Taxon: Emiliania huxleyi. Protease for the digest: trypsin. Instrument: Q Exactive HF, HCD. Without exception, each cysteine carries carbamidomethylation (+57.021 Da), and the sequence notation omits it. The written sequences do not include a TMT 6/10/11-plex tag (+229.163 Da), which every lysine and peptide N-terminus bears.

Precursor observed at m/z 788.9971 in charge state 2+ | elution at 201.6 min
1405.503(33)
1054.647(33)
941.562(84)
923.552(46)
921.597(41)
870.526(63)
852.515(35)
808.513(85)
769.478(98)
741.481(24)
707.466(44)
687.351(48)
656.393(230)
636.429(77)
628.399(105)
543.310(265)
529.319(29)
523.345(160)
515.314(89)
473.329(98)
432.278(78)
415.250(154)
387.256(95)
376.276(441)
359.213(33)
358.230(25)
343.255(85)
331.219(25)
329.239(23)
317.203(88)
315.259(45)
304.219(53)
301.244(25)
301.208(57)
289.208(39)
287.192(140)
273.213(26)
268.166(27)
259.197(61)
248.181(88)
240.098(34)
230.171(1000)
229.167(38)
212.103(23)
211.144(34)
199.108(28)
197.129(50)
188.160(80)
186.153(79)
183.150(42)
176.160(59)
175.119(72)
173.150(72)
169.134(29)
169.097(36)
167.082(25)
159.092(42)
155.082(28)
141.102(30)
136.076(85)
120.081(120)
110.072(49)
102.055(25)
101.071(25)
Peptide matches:
#1 GQQLITALFK | confident
Chemical formula: C68[13C]8H127N15[15N]2O18; Monoisotopic mass: 1575.9754 Da; Precursor error: +2.7 ppm; Bonds covered: 9 of 9; Observed mass: 1575.980 Da; Residues whose order the peaks leave open: none
Fragment annotation: 376.276 -> y1+ | 523.345 -> y2+ | 636.429 -> y3+ | 707.466 -> y4+ | 808.513 -> y5+ | 921.597 -> y6+ | 287.192 -> b1+ | 415.250 -> b2+ | 543.310 -> b3+ | 656.393 -> b4+ | 769.478 -> b5+ | 870.526 -> b6+ | 941.562 -> b7+ | 1054.647 -> b8+ | 852.515 -> b6-H2O+ | 923.552 -> b7-H2O+ | 259.197 -> a1+ | 387.256 -> a2+ | 515.314 -> a3+ | 628.399 -> a4+ | 741.481 -> a5+ | 101.071 -> Q immonium | 120.081 -> F immonium | 230.171 -> whole tag